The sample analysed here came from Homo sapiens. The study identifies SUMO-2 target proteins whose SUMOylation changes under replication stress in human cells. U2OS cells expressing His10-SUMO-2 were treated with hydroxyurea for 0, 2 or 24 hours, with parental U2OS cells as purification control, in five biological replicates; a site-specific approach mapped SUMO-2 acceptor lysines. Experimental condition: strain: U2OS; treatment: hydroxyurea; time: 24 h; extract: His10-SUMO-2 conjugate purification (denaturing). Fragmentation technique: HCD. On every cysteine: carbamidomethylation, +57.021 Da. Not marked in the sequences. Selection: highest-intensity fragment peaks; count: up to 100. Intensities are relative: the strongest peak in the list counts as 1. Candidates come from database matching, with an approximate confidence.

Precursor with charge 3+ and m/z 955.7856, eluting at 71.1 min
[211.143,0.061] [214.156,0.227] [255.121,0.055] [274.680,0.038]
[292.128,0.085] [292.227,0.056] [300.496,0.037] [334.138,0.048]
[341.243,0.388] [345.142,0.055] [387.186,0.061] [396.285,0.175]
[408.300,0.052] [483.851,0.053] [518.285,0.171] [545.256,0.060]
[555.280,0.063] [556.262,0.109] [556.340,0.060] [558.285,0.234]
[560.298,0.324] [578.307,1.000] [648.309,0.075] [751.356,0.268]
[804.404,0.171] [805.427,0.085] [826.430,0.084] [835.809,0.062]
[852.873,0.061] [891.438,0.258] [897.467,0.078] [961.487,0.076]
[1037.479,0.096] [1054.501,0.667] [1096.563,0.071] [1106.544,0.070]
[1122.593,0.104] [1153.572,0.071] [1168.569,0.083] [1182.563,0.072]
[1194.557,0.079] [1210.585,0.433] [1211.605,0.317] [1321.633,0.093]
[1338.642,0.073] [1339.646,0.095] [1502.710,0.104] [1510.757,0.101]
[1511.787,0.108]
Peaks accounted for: y6 = 648.309; y7 +R = 804.404; y8 +S = 891.438; y9 +Y = 1054.501; y10 +V = 1153.572; y11 +G = 1210.585; y12 +Q = 1338.642; y13²⁺ +Y = 751.356; b4 = 387.186; b6 +AS = 545.256; b9 +PLA = 826.430; b10 +A = 897.467; y9-NH3 = 1037.479; y12-NH3 = 1321.633; b13-H2O = 1182.563; y12 iso1 = 1339.646
Candidate: TGLDASPLAADTSYYQGVYSRPIMNSS via the M+1 peak
Conf.: strong
Could also be: none
Formula: C124H190N32O44S | Calculated monoisotopic mass: 2863.3334 Da | Share of listed intensity explained: 37% | Bond coverage: 12 of 26 | Protein: Hepatocyte nuclear factor 3-beta (FOXA2, Q9Y261) | Position in protein: 431-457 | Taxon: Homo sapiens | Order taken from the database: T1-D4, A5-S6, P7-A9, D11-Y14, P22-S27